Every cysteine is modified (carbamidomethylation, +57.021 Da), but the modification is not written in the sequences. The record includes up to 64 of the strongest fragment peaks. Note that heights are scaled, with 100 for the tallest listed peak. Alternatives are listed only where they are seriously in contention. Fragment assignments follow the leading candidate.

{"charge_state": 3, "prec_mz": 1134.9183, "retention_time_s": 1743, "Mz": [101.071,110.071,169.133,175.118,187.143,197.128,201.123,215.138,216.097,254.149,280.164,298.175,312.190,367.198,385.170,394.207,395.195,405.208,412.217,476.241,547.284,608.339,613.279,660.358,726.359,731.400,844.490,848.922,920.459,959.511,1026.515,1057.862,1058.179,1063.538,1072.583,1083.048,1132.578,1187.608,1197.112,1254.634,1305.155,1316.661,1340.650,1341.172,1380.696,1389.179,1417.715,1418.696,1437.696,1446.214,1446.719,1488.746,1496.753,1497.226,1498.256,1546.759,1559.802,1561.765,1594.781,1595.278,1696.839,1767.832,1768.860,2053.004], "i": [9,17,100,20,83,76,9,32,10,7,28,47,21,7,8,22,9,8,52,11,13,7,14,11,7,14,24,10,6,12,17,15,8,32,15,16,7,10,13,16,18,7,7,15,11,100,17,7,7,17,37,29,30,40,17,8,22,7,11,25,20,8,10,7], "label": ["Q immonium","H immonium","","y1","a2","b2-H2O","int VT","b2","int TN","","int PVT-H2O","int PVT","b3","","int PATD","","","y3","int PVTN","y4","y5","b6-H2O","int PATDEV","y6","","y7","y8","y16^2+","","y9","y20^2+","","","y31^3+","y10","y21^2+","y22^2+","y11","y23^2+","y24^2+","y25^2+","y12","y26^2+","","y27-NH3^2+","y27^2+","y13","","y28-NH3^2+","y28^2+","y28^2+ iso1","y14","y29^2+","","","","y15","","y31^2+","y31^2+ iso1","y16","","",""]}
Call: TLPVTNPATDEVIGQVAHAATEDLDLALAATER (prob. 0.99)
PTMs: none
Chemical formula: C146H240N40O53
Monoisotopic mass: 3401.7314 Da
Intensity explained: 77%
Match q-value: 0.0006
Residues whose order the peaks leave open: T1-L2, G14-A17, T31-E32

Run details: The sample was digested using trypsin. Fragment spectra were generated by HCD and measured on Q Exactive HF.